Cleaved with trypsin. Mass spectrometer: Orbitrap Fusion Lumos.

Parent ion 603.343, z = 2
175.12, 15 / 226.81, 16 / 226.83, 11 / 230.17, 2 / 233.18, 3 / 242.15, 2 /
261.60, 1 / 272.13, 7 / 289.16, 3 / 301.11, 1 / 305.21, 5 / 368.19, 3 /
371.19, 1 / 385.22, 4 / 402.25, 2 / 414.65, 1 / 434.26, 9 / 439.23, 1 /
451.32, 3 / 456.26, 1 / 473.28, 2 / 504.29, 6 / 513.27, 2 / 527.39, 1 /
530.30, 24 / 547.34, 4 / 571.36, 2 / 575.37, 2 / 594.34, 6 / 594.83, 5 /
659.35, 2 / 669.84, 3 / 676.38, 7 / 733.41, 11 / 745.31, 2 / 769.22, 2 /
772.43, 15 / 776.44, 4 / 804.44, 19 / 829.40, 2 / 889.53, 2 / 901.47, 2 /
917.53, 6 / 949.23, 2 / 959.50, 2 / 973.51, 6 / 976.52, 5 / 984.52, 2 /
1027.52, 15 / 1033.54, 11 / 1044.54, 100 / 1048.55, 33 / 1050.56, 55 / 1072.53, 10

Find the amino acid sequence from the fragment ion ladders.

At charge 2+, a precursor m/z of 603.343 gives a neutral mass of 1204.671 Da.

y ladder, read from the C-terminal end, beginning with water plus a proton (19.018):
y1 175.12: +156.10 = R
y2 289.16: +114.04 = N
y3 402.25: +113.09 = L/I
y4 473.28: +71.03 = A
y5 530.30: +57.02 = G
y6 659.35: +129.05 = E
y7 772.43: +113.08 = L/I
Beyond the last y ion, up to the whole peptide (MH+): 433.25 = E with the terminal +304.21

b ions: N-terminus first, starting mass one proton (1.007):
b1 434.26: +433.25 = E with the terminal +304.21
b2 547.34: +113.08 = L/I
b3 676.38: +129.04 = E
b4 733.41: +57.03 = G
b5 804.44: +71.03 = A
b6 917.53: +113.09 = L/I
End of the b ladder to MH+ - H2O: 270.14 = a gap that fits N + R (order open)

The peptide assignment is [+304.2071]-ELEGALNR, for which the calculated mass is 1204.674 Da. The ladders do not distinguish L from I.

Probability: 99%
Peak assignments: y1 at 175.12; int(GAL) at 242.15; y2-NH3 at 272.13; y2 at 289.16; cleaved tag at 305.21; int(LEGA) at 371.19; y3-NH3 at 385.22; y3 at 402.25; b1 at 434.26; y4-NH3 at 456.26; y4 at 473.28; y5-NH3 at 513.27; y5 at 530.30; b2 at 547.34; precursor-H2O++ at 594.34; precursor-NH3++ at 594.83; y6 at 659.35; b3 at 676.38; b4 at 733.41; y7 at 772.43; a5 at 776.44; b5 at 804.44; a6 at 889.53; b6 at 917.53